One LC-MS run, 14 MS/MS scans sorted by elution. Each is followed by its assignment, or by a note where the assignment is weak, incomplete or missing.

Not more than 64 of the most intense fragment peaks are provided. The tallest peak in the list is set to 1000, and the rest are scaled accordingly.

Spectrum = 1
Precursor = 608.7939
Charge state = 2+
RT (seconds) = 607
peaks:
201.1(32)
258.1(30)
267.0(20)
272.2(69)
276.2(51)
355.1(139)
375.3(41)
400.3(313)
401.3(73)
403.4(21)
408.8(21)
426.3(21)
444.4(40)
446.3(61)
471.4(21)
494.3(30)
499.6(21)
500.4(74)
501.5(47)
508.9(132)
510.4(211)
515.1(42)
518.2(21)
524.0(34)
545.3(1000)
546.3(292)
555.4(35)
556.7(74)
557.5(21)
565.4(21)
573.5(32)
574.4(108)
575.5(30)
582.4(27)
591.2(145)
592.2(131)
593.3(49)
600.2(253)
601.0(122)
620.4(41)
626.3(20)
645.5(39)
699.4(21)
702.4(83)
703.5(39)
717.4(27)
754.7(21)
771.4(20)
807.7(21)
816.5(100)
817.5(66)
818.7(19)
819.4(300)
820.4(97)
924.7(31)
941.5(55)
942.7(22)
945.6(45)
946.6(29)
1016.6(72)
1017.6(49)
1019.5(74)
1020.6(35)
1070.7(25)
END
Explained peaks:
ion	m/z
b2	201.1
b3	272.2
y2	276.2
y3	375.3
y8++	408.8
y4	446.3
y10++	508.9
y5	574.4
y5 iso1	575.5
precursor-H2O++	600.2
b7-NH3	626.3
y6	645.5
y7	702.4
y7 iso1	703.5
b8	771.4
y8	816.5
y8 iso1	817.5
b10	941.5
b10 iso1	942.7
y9	945.6
y9 iso1	946.6
y10	1016.6
y10 iso1	1017.6
What it could be: {"AEAENGAQAVEK": "99%"}
Chemical formula: C49H81N15O21; Precursor mass error: +0.1 ppm; Explained intensity: 27%; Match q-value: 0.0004; Protein: Chemotaxis protein CheY (cheY, P24072); Organism: Bacillus subtilis

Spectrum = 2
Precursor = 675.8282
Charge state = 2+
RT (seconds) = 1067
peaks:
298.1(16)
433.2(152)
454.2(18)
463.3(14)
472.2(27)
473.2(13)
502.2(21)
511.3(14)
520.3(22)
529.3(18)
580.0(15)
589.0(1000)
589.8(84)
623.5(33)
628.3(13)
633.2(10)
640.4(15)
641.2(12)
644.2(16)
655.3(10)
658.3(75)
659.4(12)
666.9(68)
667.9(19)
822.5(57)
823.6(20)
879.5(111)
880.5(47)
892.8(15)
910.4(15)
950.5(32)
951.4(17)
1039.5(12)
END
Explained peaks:
ion	m/z
y5	463.3
b5	472.2
y12++	589.0
y13-H2O++	623.5
precursor-H2O++	666.9
y8	822.5
y8 iso1	823.6
y9	879.5
y9 iso1	880.5
y10	950.5
y10 iso1	951.4
What it could be: {"SSPEAGPYVTAGSK": "90%"}
Chemical formula: C58H91N15O22; Precursor mass error: -3.3 ppm; Explained intensity: 70%; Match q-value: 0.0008; Protein: Biotin carboxyl carrier protein of acetyl-CoA carboxylase (accB, P49786); Organism: Bacillus subtilis

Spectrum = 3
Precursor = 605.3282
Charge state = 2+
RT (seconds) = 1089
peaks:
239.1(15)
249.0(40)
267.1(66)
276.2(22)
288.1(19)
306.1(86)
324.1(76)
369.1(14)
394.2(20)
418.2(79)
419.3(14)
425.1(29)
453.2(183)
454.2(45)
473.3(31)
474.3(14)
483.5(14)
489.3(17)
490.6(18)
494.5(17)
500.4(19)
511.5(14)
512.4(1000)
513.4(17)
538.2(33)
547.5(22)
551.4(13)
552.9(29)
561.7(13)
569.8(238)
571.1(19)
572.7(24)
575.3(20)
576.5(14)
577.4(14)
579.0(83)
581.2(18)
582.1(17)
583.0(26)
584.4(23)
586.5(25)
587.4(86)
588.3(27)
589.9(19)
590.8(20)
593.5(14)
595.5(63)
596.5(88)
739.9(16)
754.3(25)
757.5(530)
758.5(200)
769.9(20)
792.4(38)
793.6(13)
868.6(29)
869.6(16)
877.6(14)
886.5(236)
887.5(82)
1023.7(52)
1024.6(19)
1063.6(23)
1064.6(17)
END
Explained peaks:
ion	m/z
b3-H2O	306.1
b3	324.1
y4	418.2
y4 iso1	419.3
b4	453.2
b4 iso1	454.2
y9++	512.4
y10-H2O++	552.9
precursor-H2O++	596.5
y7	757.5
y7 iso1	758.5
b7	792.4
b7 iso1	793.6
y8-H2O	868.6
y8-H2O iso1	869.6
y8	886.5
y8 iso1	887.5
y9	1023.7
y9 iso1	1024.6
b10	1063.6
b10 iso1	1064.6
What it could be: {"SVHEPLQ[Deamidated]TGIK": "95%"}
Chemical formula: C53H88N14O18; Precursor mass error: +1.4 ppm; Explained intensity: 69%; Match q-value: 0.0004; Protein: ATP synthase subunit alpha (atpA, P37808); Organism: Bacillus subtilis

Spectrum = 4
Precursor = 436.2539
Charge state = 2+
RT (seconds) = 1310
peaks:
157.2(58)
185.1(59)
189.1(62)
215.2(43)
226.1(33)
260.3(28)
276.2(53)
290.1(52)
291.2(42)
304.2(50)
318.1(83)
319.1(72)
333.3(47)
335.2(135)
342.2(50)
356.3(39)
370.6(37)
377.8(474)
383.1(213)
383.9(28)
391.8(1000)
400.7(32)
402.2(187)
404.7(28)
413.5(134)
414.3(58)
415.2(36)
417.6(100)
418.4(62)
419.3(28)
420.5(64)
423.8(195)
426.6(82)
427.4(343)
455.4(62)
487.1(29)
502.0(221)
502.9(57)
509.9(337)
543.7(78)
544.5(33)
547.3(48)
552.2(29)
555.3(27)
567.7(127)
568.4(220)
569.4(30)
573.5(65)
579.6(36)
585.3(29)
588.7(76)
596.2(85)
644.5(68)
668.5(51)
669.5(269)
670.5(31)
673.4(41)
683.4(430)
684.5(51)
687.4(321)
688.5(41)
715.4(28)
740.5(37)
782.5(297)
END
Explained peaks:
ion	m/z
a2	157.2
b2	185.1
y2	189.1
y3	304.2
b7++ or y7-H2O++	391.8
precursor-H2O++	427.4
b4	455.4
b5	568.4
b5 iso1	569.4
y6-H2O	669.5
b6	683.4
b6 iso1	684.5
y6	687.4
y6 iso1	688.5
b7	782.5
What it could be: {"ALNRLDVA": "99%"}
Chemical formula: C37H66N12O12; Precursor mass error: +1.1 ppm; Explained intensity: 45%; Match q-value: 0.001; Protein: ATP synthase epsilon chain (atpC, P37812); Organism: Bacillus subtilis

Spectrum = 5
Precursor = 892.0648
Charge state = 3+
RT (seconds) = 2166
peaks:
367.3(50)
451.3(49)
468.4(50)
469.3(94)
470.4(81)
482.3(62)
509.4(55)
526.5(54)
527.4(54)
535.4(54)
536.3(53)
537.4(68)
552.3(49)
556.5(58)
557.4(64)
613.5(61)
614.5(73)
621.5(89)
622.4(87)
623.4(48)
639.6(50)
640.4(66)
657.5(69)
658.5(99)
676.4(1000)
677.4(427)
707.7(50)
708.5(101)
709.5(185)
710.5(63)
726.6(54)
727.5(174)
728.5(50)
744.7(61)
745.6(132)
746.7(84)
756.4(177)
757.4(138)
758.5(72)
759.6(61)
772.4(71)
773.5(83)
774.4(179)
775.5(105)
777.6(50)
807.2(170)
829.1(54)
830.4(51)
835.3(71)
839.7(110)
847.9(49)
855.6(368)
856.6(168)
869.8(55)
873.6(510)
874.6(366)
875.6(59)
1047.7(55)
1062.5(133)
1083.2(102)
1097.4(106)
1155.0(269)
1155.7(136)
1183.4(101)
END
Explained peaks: none
What it could be: not identified

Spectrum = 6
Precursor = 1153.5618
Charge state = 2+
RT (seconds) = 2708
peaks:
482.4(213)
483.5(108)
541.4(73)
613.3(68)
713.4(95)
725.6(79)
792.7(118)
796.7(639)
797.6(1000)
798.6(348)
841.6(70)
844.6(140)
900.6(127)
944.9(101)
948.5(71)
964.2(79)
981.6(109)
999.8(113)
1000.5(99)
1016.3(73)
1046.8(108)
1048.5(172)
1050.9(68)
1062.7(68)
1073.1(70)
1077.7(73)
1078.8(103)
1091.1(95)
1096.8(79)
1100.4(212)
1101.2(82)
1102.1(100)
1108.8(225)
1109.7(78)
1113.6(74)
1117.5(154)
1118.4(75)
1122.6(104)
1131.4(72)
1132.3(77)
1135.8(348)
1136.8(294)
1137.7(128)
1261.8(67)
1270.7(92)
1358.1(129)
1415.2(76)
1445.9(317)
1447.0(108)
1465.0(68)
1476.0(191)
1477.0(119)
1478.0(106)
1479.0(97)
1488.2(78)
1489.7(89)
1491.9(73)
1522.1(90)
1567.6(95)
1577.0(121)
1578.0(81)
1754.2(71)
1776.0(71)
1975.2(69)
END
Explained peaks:
ion	m/z
y18++	981.6
b9	1062.7
y20++	1096.8
b16	1776.0
What it could be: {"NTEN[Deamidated]RAFDLTEGDTPIAEALK": "30%", "N[Deamidated]TENRAFDLTEGDTPIAEALK": "5%"}
The peaks do not settle the modification site.

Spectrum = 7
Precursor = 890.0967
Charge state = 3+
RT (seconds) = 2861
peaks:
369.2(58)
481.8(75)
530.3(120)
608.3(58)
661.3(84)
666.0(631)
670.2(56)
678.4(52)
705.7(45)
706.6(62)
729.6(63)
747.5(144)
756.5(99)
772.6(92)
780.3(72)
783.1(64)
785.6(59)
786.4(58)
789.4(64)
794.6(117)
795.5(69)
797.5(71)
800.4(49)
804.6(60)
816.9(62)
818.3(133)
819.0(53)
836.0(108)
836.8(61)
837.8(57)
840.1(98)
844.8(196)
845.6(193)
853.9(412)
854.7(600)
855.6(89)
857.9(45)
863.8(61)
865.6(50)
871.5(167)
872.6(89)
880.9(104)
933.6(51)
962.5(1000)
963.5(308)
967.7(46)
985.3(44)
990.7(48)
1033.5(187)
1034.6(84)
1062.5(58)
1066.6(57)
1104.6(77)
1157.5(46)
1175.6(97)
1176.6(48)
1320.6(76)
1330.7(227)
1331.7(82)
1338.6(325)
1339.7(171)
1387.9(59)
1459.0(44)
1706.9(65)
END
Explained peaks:
ion	m/z
y9++	481.8
y5	608.3
y13++	666.0
y14++	747.5
b13++	783.1
b7	786.4
b14++	818.3
b15-H2O++	844.8
b15++	853.9
y8	865.6
y9	962.5
y9 iso1	963.5
y10	1033.5
y10 iso1	1034.6
b9	1062.5
b20++	1066.6
y11	1104.6
b10-H2O	1157.5
b10	1175.6
b10 iso1	1176.6
b11-H2O	1320.6
y13	1330.7
y13 iso1	1331.7
b11	1338.6
b11 iso1	1339.7
b15	1706.9
What it could be: {"EDGNKIEFELYPEAAPGTVANFEK": "90%"}
Chemical formula: C120H178N28O41; Precursor mass error: -0.8 ppm; Explained intensity: 58%; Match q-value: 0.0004; Protein: Peptidyl-prolyl cis-trans isomerase B (ppiB, P35137); Organism: Bacillus subtilis

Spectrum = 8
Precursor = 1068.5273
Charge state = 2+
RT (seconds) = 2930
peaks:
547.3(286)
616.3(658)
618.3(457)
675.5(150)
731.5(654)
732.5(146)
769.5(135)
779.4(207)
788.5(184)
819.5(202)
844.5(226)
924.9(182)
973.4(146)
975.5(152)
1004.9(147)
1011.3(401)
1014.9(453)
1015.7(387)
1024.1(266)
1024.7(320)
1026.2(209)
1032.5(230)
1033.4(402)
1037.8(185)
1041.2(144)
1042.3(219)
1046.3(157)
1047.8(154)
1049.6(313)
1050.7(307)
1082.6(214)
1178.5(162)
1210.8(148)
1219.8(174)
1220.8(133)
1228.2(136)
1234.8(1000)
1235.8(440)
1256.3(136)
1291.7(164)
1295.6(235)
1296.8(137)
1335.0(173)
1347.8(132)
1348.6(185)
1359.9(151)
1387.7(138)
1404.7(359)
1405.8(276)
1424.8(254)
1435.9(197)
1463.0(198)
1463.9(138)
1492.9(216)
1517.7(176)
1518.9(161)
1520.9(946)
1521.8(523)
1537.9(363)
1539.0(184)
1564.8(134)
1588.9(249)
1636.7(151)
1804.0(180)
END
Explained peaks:
ion	m/z
y5	616.3
y12++	769.5
y6	779.4
y17++	1011.3
y8	1082.6
b11	1210.8
y10	1295.6
y10 iso1	1296.8
y11	1424.8
a13	1492.9
b13	1520.9
b13 iso1	1521.8
y12	1537.9
y12 iso1	1539.0
y13	1636.7
b16	1804.0
What it could be: {"DGDVLVLENVRFYPGEE[Carbamidomethyl]K": "30%", "DGDVLVLENVRFYPGE[Carbamidomethyl]EK": "5%"}
The peaks do not settle the modification site.

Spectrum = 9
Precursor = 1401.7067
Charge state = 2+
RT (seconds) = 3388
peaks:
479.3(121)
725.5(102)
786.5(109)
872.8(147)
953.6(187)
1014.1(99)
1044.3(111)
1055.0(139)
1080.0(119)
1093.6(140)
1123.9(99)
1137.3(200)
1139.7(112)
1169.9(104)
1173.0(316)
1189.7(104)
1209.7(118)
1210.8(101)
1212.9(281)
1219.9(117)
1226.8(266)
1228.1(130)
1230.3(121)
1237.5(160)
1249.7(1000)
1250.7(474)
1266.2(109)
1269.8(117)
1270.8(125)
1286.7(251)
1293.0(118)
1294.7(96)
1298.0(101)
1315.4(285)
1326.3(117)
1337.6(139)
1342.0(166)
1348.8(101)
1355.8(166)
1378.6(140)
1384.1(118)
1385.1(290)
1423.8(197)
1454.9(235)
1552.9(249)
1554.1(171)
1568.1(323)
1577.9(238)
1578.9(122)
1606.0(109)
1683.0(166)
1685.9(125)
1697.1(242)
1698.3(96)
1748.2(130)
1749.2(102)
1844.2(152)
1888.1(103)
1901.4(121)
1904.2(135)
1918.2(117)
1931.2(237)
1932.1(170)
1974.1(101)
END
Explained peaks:
ion	m/z
y11	1169.9
y22++ or b22++	1173.0
y12-NH3	1209.7
y12-NH3 iso1	1210.8
y12	1226.8
y23++	1237.5
b12	1348.8
y13	1355.8
y14	1454.9
y15	1568.1
y16	1697.1
y16 iso1	1698.3
y17	1844.2
b17	1904.2
y18	1931.2
y18 iso1	1932.1
What it could be: {"SLEEGQEVSFEIVEGNRGPQASNVVK": "90%"}
Chemical formula: C119H192N34O44; Precursor mass error: +5.6 ppm; Explained intensity: 26%

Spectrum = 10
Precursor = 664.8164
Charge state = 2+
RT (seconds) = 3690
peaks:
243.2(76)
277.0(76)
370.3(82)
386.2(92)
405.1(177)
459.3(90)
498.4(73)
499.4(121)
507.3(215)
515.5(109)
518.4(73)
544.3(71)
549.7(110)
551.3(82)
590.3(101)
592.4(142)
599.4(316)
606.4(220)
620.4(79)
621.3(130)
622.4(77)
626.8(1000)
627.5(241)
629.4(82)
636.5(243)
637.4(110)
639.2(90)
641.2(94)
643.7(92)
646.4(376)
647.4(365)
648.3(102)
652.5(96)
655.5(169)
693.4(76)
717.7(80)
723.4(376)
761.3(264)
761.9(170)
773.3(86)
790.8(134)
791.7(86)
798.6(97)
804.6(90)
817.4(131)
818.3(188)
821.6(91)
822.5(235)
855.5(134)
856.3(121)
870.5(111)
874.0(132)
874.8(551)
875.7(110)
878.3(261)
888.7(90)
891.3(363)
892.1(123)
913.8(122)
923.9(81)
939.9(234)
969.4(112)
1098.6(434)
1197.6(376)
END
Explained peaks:
ion	m/z
b4	459.3
y4	507.3
b5	606.4
y5	636.5
y5 iso1	637.4
b6	693.4
y6	723.4
b7-H2O	804.6
b7	822.5
y7	870.5
b8	969.4
b9	1098.6
b10	1197.6
What it could be: {"LDTEFSEFEVL": "99%"}
Chemical formula: C61H89N11O22; Precursor mass error: -0.1 ppm; Explained intensity: 24%; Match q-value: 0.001; Protein: Iron uptake system component EfeM (efeM, P39596); Organism: Bacillus subtilis

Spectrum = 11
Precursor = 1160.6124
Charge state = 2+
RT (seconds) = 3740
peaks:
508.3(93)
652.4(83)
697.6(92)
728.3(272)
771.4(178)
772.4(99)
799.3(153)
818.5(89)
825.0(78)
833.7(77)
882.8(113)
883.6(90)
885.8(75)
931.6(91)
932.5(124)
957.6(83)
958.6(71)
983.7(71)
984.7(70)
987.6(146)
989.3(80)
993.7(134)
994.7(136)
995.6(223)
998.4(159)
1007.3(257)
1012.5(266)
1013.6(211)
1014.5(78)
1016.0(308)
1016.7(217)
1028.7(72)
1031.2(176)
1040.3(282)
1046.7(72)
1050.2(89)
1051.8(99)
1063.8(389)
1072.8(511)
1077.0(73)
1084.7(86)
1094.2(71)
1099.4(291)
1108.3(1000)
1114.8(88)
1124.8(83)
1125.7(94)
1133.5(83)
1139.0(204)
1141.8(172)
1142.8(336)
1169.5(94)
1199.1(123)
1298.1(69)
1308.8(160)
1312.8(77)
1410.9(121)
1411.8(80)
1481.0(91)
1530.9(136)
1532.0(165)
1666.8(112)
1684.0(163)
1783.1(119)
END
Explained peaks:
ion	m/z
b8	883.6
b9-H2O	994.7
b9-NH3	995.6
b9	1012.5
b9 iso1	1013.6
b19++	1016.0
y20++	1040.3
b20-H2O++	1063.8
b20++	1072.8
b21++	1108.3
y11	1124.8
y13	1308.8
b13	1410.9
b13 iso1	1411.8
b16	1684.0
b17	1783.1
What it could be: {"QIPLARFGEPSDVSSVVTFLAS": "90%"}
Chemical formula: C105H166N26O33; Precursor mass error: -0.4 ppm; Explained intensity: 41%; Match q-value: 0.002; Protein: 3-oxoacyl-[acyl-carrier-protein] reductase FabG (fabG, P51831); Organism: Bacillus subtilis

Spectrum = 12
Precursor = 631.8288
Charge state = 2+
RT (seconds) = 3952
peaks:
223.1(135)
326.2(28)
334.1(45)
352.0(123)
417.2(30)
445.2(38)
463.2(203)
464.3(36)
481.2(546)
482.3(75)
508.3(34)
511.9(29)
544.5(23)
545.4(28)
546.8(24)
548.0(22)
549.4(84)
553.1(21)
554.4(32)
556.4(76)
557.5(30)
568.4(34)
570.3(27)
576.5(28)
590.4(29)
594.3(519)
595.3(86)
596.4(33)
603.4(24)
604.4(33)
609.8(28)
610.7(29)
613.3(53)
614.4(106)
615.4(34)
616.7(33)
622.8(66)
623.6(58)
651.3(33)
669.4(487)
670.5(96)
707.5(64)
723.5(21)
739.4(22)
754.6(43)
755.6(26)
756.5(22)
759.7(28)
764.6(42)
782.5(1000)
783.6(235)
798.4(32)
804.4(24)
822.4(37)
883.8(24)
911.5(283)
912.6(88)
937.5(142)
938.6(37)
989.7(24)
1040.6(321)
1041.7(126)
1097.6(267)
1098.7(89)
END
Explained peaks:
ion	m/z
y2	223.1
b3	326.2
y3	352.0
y4-H2O	463.2
y4-H2O iso1	464.3
y4	481.2
y4 iso1	482.3
b5	556.4
b5 iso1	557.5
y5	594.3
y5 iso1	595.3
b6-H2O	651.3
b6	669.4
b6 iso1	670.5
y6	707.5
b7	782.5
b7 iso1	783.6
y7-H2O	804.4
y7	822.4
b8	911.5
b8 iso1	912.6
y8	937.5
y8 iso1	938.6
b9	1040.6
b9 iso1	1041.7
b10	1097.6
b10 iso1	1098.7
What it could be: {"IVLDDLIEEGF": "99%"}
Chemical formula: C58H91N11O20; Precursor mass error: -0.9 ppm; Explained intensity: 80%; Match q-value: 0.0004; Protein: (R,R)-butanediol dehydrogenase (bdhA, O34788); Organism: Bacillus subtilis

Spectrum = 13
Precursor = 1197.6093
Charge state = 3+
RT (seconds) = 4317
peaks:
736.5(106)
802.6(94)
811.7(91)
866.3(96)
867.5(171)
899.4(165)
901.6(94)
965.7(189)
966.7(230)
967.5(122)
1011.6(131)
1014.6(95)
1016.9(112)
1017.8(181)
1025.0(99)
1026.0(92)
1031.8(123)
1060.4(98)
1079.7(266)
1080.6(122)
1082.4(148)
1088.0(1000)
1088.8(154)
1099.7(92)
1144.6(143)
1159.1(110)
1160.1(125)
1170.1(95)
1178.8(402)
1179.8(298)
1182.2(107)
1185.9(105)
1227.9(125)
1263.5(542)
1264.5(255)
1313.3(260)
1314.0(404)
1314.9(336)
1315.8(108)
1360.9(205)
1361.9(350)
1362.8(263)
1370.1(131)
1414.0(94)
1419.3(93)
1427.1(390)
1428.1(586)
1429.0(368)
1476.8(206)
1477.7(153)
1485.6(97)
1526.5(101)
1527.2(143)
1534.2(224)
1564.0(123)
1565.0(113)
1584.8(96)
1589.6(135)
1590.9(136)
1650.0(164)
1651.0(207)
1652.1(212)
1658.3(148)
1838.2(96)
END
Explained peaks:
ion	m/z
b7	736.5
y24++	1263.5
y25++	1314.0
y27++	1428.1
b14	1476.8
b14 iso1	1477.7
What it could be: {"VSLYDGTEVTAKLVGSDSLTDLAVLQ[Deamidated]ISDDHVTK": "45%", "VSLYDGTEVTAKLVGSDSLTDLAVLQISDDHVTK at M+1": "15%"}
The extra dalton could be deamidation or an isotope peak.

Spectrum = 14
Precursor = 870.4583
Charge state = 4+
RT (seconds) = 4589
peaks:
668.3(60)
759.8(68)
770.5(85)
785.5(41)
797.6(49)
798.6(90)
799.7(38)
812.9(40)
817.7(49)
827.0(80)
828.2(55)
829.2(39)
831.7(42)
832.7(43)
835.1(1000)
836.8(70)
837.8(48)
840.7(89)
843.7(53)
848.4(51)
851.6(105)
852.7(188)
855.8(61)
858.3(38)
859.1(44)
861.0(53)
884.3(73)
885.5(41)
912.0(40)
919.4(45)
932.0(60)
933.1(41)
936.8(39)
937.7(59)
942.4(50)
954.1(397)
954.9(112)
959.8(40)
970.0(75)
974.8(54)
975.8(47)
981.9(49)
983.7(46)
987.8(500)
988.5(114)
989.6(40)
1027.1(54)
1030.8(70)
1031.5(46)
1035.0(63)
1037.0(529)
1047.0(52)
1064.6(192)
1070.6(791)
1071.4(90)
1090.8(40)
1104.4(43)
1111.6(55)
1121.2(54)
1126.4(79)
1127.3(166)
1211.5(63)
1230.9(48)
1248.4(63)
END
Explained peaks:
ion	m/z
y6	668.3
b15++ or y21+++	770.5
y14++	798.6
b16++	827.0
y26+++	954.1
y27+++	987.8
y28+++	1037.0
y10-H2O or b10-H2O	1064.6
y29+++	1070.6
What it could be: {"VGITFTPLRPSGTVIIDDERLDVVSEGSFTEK at M+1": "85%"}
Chemical formula: C154H249N39O52; Explained intensity: 39%; Protein: Membrane protein NfeD1b (nfeD1, P54465); Organism: Bacillus subtilis

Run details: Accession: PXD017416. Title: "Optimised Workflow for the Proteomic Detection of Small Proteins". Organism(s): Bacillus subtilis subsp. subtilis str. 168. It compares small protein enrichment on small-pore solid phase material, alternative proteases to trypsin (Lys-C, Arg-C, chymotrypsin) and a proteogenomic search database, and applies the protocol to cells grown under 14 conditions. Experimental condition: strain: 168 trp+; material: cells (intracellular proteins); extract: Lys-C digest; method: LTQ Orbitrap Elite, CID. Enzyme used for proteolysis: trypsin. Ions fragmented via CID. Expect fragment mass errors of up to 0.5 m/z.